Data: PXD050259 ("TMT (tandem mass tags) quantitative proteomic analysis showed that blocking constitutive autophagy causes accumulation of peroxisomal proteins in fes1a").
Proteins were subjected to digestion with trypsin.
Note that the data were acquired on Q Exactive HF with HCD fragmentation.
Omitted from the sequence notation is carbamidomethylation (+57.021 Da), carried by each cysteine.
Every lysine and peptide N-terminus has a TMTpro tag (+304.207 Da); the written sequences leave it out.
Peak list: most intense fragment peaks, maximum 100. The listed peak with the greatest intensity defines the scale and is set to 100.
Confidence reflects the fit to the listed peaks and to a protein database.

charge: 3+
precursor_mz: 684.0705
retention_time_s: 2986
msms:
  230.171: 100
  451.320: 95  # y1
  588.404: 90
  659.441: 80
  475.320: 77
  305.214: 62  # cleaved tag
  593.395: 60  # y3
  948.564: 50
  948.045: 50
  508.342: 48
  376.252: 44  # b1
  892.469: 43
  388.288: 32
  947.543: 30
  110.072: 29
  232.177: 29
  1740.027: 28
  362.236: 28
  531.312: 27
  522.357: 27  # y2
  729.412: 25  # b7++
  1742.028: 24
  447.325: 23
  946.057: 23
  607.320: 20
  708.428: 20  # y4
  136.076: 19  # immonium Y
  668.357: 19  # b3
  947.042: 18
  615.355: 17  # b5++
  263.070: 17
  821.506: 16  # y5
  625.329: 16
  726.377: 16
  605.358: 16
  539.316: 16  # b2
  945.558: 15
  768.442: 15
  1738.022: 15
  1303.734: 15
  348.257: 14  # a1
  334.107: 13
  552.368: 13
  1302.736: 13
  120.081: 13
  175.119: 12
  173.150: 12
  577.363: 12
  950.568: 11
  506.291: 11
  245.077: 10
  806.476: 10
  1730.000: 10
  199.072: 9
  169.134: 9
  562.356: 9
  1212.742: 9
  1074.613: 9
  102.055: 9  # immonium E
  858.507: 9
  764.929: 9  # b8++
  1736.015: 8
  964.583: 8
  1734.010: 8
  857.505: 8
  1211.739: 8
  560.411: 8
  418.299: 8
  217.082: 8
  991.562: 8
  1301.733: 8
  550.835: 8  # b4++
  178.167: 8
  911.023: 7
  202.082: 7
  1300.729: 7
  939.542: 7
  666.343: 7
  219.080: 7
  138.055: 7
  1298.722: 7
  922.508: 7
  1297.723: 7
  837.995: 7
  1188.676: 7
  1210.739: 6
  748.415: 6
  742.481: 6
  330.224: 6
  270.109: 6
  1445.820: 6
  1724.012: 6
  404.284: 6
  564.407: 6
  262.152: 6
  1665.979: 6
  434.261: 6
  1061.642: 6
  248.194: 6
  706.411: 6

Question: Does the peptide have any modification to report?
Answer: No modifications to list.

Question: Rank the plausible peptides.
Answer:
#1 AYEKELDAAK (99%)